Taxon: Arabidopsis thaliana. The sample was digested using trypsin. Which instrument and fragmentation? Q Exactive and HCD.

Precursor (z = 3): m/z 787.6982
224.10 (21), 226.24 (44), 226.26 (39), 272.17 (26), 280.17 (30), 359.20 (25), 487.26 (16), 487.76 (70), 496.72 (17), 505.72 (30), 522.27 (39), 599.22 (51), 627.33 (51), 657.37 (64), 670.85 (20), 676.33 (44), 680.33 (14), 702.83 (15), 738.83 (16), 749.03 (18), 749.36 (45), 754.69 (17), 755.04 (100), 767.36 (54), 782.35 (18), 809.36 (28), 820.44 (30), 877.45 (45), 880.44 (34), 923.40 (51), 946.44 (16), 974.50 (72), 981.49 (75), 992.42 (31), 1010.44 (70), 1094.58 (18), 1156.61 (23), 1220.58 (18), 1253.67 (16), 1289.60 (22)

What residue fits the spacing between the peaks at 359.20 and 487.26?
The residue mass of glutamine (Q) is 128.06, which matches the gap of 128.06.

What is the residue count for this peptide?
21 amino acid residues.

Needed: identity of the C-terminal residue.
R, arginine.

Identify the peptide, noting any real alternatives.
M(+15.99)ANHEPLNSPLS(+79.97)PGYGLQSPR (99%)

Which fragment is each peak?
* 272.17 = y2
* 359.20 = y3
* 487.26 = y4
* 487.76 = y9^2
* 496.72 = b9-18^2
* 505.72 = b9^2
* 522.27 = y10-98^2
* 599.22 = b5
* 627.33 = y12-98^2
* 657.37 = y6
* 670.85 = y13-98^2
* 676.33 = y12^2
* 755.04 = p-98^3
* 809.36 = b7
* 820.44 = y7
* 877.45 = y8
* 923.40 = b8
* 946.44 = b9-64
* 974.50 = y9
* 992.42 = b9-18
* 1010.44 = b9
* 1156.61 = y11-98
* 1220.58 = b11
* 1253.67 = y12-98
* 1289.60 = b12-98

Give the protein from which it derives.
Pumilio homolog 5 (APUM5, Q9LJX4), residues 509 to 529; the same sequence is also encoded elsewhere (other genes: 3).